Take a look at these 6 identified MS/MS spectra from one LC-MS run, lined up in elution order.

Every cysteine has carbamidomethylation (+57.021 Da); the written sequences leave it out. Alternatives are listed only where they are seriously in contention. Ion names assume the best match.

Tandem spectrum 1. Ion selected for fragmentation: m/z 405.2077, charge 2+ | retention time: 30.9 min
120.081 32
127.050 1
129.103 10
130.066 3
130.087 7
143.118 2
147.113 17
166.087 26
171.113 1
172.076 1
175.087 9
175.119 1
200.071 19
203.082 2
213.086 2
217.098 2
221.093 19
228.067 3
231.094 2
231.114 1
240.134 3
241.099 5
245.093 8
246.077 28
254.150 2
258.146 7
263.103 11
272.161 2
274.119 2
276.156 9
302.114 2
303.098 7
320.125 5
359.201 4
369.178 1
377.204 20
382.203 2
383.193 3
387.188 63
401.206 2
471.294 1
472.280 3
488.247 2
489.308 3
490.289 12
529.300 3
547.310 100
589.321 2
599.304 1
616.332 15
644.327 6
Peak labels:
- imm F, 120.081
- y1-H2O, 129.103
- y1-NH3, 130.087
- internal GI-CO, 143.118
- y1, 147.113
- internal GI, 171.113
- b2-H2O, 245.093
- b2-NH3, 246.077
- internal GIT-H2O, 254.150
- y2-H2O, 258.146
- b2, 263.103
- internal GIT, 272.161
- y2, 276.156
- b3-H2O, 302.114
- b3-NH3, 303.098
- b3, 320.125
- y3, 377.204
- internal N(+0.98)GIT, 387.188
- internal GITE, 401.206
- y4-H2O, 472.280
- y4, 490.289
- y5-H2O, 529.300
- y5, 547.310
- y6-H2O, 644.327
First choice: FN(+0.98)GITEK [confident, 99%]
Precursor error: +5.1 ppm; Order not shown by the fragments: F1-N2

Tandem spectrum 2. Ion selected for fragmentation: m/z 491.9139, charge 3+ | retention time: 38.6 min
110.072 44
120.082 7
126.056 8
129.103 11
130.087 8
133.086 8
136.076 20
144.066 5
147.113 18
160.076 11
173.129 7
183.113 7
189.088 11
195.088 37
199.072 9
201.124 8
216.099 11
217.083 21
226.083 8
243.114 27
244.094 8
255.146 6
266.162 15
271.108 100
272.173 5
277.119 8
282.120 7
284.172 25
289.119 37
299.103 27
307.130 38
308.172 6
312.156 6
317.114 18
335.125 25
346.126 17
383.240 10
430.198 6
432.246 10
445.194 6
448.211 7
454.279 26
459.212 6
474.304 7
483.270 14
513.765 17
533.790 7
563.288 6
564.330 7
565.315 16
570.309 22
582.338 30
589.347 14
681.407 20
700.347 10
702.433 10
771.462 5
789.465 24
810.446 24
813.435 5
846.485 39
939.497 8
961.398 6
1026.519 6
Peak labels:
- imm H, 110.072
- y1-H2O, 129.103
- y1-NH3, 130.087
- imm Y, 136.076
- a1, 144.066
- y1, 147.113
- y2-H2O, 266.162
- y2, 284.172
- a2, 307.130
- internal AVH, 308.172
- b2-H2O, 317.114
- b2, 335.125
- internal SEE, 346.126
- y3, 383.240
- b3-H2O, 430.198
- internal SEEV, 445.194
- b3, 448.211
- y4, 454.279
- internal LSEE, 459.212
- y9²⁺, 513.765
- y5-NH3, 565.315
- y10²⁺, 570.309
- y5, 582.338
- y6, 681.407
- y7, 810.446
- y8, 939.497
- y9, 1026.519
First choice: (+42.01)-EYLSEEVQAVHK [confident, 99%]
Precursor error: +3.5 ppm; Order not shown by the fragments: E1-Y2

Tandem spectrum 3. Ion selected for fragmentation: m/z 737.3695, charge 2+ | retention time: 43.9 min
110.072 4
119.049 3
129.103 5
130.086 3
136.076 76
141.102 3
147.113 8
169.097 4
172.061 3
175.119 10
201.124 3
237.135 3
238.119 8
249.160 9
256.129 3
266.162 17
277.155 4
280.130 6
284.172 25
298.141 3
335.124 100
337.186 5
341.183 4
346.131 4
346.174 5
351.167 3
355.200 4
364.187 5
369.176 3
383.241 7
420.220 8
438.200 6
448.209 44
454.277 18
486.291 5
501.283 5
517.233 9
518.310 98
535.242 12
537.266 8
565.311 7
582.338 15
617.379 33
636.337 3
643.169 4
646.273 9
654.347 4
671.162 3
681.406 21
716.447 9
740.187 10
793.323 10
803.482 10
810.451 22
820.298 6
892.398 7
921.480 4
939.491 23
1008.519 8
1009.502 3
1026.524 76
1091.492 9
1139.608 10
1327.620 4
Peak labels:
- imm H, 110.072
- y1-H2O, 129.103
- y1-NH3, 130.086
- imm Y, 136.076
- y1, 147.113
- b1, 172.061
- internal LS, 201.124
- internal VH, 237.135
- internal YL-CO, 249.160
- y2-H2O, 266.162
- internal YL, 277.155
- y2, 284.172
- b2, 335.124
- internal YLS-H2O, 346.174
- internal YLS, 364.187
- y3, 383.241
- b3, 448.209
- y4, 454.277
- b4-H2O, 517.233
- b4, 535.242
- y5-NH3, 565.311
- y5, 582.338
- b5-H2O, 646.273
- y6, 681.406
- b6, 793.323
- y7, 810.451
- b7, 892.398
- y8-H2O, 921.480
- y8, 939.491
- y9-H2O, 1008.519
- y9-NH3, 1009.502
- y9, 1026.524
- b9, 1091.492
- y10, 1139.608
- b11, 1327.620
First choice: (+42.01)-EYLSEEVQAVHK [confident, 99%]
Precursor error: +6.6 ppm; Order not shown by the fragments: none

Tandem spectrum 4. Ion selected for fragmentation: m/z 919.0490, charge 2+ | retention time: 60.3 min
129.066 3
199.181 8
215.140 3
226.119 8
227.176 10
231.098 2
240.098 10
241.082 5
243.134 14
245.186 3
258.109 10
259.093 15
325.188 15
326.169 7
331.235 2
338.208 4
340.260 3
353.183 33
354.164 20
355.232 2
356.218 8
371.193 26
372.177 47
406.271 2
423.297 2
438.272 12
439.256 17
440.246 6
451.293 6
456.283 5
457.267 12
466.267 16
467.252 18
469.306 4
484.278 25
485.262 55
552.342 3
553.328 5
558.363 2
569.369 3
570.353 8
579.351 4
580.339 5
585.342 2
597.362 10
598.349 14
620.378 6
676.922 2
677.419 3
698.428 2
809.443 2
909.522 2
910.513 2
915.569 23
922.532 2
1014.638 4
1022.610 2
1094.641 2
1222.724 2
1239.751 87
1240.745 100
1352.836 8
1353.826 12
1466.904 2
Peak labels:
- internal LI-CO, 199.181
- internal LI, 227.176
- b2-H2O, 240.098
- b2-NH3, 241.082
- b2, 258.109
- y3, 331.235
- internal LII, 340.260
- b3-H2O, 353.183
- b3-NH3, 354.164
- b3, 371.193
- internal IPQ(+0.98)V, 439.256
- a4, 456.283
- b4-H2O, 466.267
- b4-NH3, 467.252
- b4, 484.278
- y5, 558.363
- a5, 569.369
- b5-H2O, 579.351
- b5-NH3, 580.339
- internal PLFNI, 585.342
- b5, 597.362
- y12²⁺, 677.419
- internal PLFNIL, 698.428
- y8, 915.569
- b8, 922.532
- y9, 1014.638
- y11, 1240.745
- y12, 1353.826
- y13, 1466.904
First choice: EQLIIPQ(+0.98)VPLFNILAK [fairly confident, 85%] / EQ(+0.98)LIIPQVPLFNILAK [doubtful, 5%]
The peaks do not settle the modification site.
Precursor error: +4.0 ppm; Order not shown by the fragments: E1-Q2, P6-Q7, P9-F11, N12-I13, L14-K16

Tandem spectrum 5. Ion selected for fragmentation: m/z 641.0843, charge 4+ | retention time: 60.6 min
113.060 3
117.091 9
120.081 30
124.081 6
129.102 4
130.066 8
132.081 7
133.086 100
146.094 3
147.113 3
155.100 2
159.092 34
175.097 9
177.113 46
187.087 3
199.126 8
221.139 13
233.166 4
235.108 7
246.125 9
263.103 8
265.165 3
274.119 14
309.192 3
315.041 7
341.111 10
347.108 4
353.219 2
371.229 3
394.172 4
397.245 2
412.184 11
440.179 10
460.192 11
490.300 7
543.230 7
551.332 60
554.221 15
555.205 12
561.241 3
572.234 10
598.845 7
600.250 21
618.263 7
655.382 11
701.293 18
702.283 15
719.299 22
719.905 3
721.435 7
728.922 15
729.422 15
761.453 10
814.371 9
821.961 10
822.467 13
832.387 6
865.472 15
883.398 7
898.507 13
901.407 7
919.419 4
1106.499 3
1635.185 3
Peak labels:
- imm F, 120.081
- y1-H2O, 129.102
- y1, 147.113
- imm W, 159.092
- b4-NH3, 341.111
- b5-NH3, 440.179
- y5, 490.300
- b6-H2O, 554.221
- b6-NH3, 555.205
- b6, 572.234
- y12²⁺, 598.845
- y13²⁺, 655.382
- b7-H2O, 701.293
- b7-NH3, 702.283
- b7, 719.299
- y14-H2O²⁺, 719.905
- y14²⁺, 728.922
- y14²⁺ M+1, 729.422
- y8, 761.453
- b8-H2O, 814.371
- y15²⁺, 821.961
- y15²⁺ M+1, 822.467
- b8, 832.387
- y16²⁺, 865.472
- y9, 898.507
- b9-H2O, 901.407
- b9, 919.419
First choice: QGDGVDFLSWFLNALHSALGGTKK [fairly confident, 90%]
Precursor error: +0.3 ppm; Order not shown by the fragments: Q1-D6, N13-L15, S17-L19, G20-K23

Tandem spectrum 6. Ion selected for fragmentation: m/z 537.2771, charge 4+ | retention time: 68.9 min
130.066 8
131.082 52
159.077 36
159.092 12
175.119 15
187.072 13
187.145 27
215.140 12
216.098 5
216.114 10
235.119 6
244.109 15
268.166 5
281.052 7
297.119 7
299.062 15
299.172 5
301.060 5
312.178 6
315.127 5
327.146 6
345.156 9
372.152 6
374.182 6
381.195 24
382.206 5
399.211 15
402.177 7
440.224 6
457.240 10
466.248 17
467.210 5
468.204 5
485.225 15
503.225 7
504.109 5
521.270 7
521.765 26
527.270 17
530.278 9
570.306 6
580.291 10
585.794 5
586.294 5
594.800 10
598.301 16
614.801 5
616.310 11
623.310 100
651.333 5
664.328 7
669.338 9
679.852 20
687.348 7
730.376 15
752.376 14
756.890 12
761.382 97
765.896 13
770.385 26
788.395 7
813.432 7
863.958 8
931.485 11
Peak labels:
- a2, 131.082
- b2, 159.077
- imm W, 159.092
- y1, 175.119
- internal GE, 187.072
- internal TL-CO, 187.145
- internal TL, 215.140
- b3, 216.098
- internal GW-CO, 216.114
- internal PH, 235.119
- internal GW, 244.109
- internal GLP, 268.166
- internal QGL, 299.172
- y2, 312.178
- internal GWT-H2O, 327.146
- internal GWT, 345.156
- internal GEQG, 372.152
- a4, 374.182
- y6²⁺, 381.195
- y3, 399.211
- b4, 402.177
- y8-H2O²⁺, 457.240
- y8²⁺, 466.248
- b5, 503.225
- y9-H2O²⁺, 521.270
- y9-NH3²⁺, 521.765
- y4, 527.270
- y9²⁺, 530.278
- y10-H2O²⁺, 585.794
- y10-H2O²⁺ M+1, 586.294
- y10²⁺, 594.800
- b6-H2O, 598.301
- y11-NH3²⁺, 614.801
- b6, 616.310
- y11²⁺, 623.310
- y5, 664.328
- b7-H2O, 669.338
- y12²⁺, 679.852
- b7, 687.348
- y13²⁺, 730.376
- y14-H2O²⁺, 756.890
- y6, 761.382
- y14²⁺, 765.896
- b8-H2O, 770.385
- b8, 788.395
- y15-H2O²⁺, 813.432
- y16-H2O²⁺, 863.958
- y8, 931.485
First choice: SAGWTLATLGEQGLPHQSHR [confident, 99%]
Precursor error: +3.6 ppm; Order not shown by the fragments: S1-A2, G13-L14

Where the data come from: The analysed material came from Homo sapiens. The proteins underwent trypsin digestion. MS2 fragmentation method: HCD.